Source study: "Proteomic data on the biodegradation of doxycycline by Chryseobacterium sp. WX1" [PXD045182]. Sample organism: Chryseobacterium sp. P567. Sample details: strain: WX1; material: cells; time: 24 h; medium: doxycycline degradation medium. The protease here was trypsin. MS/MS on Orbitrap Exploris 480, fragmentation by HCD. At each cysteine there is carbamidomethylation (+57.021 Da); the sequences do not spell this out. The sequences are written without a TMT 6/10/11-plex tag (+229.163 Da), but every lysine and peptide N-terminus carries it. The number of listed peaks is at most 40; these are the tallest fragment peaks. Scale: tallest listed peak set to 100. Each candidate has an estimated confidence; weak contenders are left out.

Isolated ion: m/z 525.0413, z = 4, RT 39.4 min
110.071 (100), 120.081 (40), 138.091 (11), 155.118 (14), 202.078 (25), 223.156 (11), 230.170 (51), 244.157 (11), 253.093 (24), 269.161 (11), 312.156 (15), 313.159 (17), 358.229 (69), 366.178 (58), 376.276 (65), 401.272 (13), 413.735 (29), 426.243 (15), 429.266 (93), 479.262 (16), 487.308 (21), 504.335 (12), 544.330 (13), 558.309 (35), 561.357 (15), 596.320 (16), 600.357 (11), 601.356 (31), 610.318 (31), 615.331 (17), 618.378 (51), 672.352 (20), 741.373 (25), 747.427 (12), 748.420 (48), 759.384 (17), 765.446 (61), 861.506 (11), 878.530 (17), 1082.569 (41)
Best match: QAEGGSILD(-18.01)HIFGGQK
Estimated probability: 0.75
Competing matches: QAEGGS(-18.01)ILDHIFGGQK (confidence 0.05)
Localization is not certain.
Matched peaks, taking the likeliest candidate: y1 (376.276); y2 (504.335); y3 (561.357); y4 (618.378); y5 (765.446); y6 (878.530); b1 (358.229); b2 (429.266); b3 (558.309); b4 (615.331); b5 (672.352); b6 (759.384); b9 (1082.569); b10²⁺ (610.318); y2-NH3 (487.308); y2-NH3²⁺ (244.157); y3-NH3 (544.330); y4-NH3 (601.356); y5-NH3 (748.420); y6-NH3 (861.506); b6-H2O (741.373); a2 (401.272); imm. H (110.071); imm. F (120.081); cleaved tag (230.170)